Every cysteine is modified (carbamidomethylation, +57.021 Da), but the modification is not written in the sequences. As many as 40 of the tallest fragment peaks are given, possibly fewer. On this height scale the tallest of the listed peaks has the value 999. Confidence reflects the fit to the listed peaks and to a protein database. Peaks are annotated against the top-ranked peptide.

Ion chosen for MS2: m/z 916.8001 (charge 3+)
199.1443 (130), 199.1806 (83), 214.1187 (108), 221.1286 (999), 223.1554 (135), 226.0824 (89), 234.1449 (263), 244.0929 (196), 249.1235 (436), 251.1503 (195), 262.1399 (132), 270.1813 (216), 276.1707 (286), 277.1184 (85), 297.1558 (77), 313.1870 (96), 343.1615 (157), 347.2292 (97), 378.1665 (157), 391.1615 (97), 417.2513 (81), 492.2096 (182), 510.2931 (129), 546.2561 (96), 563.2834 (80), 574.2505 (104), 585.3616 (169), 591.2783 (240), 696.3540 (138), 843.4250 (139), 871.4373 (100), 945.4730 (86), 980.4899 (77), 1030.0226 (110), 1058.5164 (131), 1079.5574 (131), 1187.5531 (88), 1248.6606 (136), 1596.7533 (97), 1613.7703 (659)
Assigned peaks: 234.14 y2, 347.23 y3, 510.29 y4, 696.35 y6, 843.43 y7, 1058.52 y9, 1187.55 y10, 1613.77 y14, 871.44 y15 2+, 980.49 y17 2+, 1030.02 y18 2+, 1079.56 y19 2+, 249.12 b2, 378.17 b3, 492.21 b4, 591.28 b5, 1596.75 y14-NH3, 574.25 b5-NH3, 221.13 a2, 563.28 a5, 199.14 int. VV, 214.12 int. NV, 226.08 int. EN-H2O, 244.09 int. EN, 270.18 int. VVA, 276.17 int. FK, 277.12 int. FE, 313.19 int. NVV, 343.16 int. ENV, 391.16 int. FEN, 417.25 int. VVAF
Rank 1: TFENVVVAFKPESLENTFGEYISK 99%
Formula: C127H190N28O40
Intensity explained: 84%
Bond coverage: 15 of 23
From protein: 2,3-bisphosphoglycerate-independent phosphoglycerate mutase (gpmI, A3DBQ2)
Protein positions: 299-322
Taxon: Acetivibrio thermocellus
Observed mass: 2747.378 Da
Order not shown by the fragments: T1-F2, A8-F9, P11-L14, N16-T17, G19-E20, S23-K24

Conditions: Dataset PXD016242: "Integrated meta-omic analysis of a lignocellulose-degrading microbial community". Sample details: organism: SEM1b microbial consortium (Ruminiclostridium thermocellum, Coprothermobacter proteolyticus, Methanothermobacter thermautotrophicus and others); material: cells from culture; medium: spruce cellulose medium; time: 23 h. Digestion was done with trypsin. Instrument: Q Exactive, HCD.